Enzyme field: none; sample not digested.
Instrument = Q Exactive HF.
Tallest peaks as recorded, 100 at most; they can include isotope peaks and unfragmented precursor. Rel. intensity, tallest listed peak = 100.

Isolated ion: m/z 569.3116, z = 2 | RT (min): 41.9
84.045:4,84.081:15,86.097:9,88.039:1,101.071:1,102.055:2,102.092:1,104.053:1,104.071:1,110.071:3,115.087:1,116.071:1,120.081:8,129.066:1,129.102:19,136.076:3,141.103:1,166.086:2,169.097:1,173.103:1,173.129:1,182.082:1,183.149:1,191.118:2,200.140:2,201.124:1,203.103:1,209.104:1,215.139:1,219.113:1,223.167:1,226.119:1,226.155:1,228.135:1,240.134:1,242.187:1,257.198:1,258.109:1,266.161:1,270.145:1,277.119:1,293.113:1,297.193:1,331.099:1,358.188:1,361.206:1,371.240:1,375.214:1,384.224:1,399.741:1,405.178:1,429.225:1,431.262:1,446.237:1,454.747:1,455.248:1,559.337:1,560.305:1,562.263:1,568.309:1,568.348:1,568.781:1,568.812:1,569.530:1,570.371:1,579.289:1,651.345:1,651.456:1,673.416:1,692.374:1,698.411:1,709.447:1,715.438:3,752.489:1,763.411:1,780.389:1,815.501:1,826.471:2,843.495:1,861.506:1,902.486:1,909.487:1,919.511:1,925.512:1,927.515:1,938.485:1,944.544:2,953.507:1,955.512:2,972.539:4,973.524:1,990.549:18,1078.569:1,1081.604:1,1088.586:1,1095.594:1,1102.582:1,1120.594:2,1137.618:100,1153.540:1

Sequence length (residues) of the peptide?
Residues: 9.

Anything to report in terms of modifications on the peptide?
Nope.

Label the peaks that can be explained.
84.045 immonium E-H2O, 86.097 immonium L/I, 101.071 immonium Q, 102.055 immonium E, 120.081 immonium F, 166.086 y1, 191.118 a2, 219.113 b2, 277.119 y2-H2O, 358.188 b3-NH3, 375.214 b3, 405.178 y3-H2O, 429.225 b4-NH3, 559.337 b5, 560.305 prec-H2O²⁺, 562.263 y4-NH3, 579.289 y4, 692.374 y5, 698.411 b6-NH3, 715.438 b6, 763.411 y6, 815.501 a7, 826.471 b7-NH3, 843.495 b7, 902.486 y7-NH3, 919.511 y7, 944.544 a8, 955.512 b8-NH3, 972.539 b8, 973.524 y8-NH3, 990.549 y8, 1137.618 prec

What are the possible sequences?
FARALRQEF [0.99]

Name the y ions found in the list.
y1, y4, y5, y6, y7 and y8.

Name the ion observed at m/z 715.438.
The ion observed at m/z 715.438 is b6. It represents the first 6 residues (FARALR), charge 1+.

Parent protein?
Mitochondrial import inner membrane translocase subunit TIM16 (PAM16, Q9Y3D7, Homo sapiens), residues 20 to 28.

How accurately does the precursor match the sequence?
The expected m/z is 569.3118, making the error -0.4 ppm.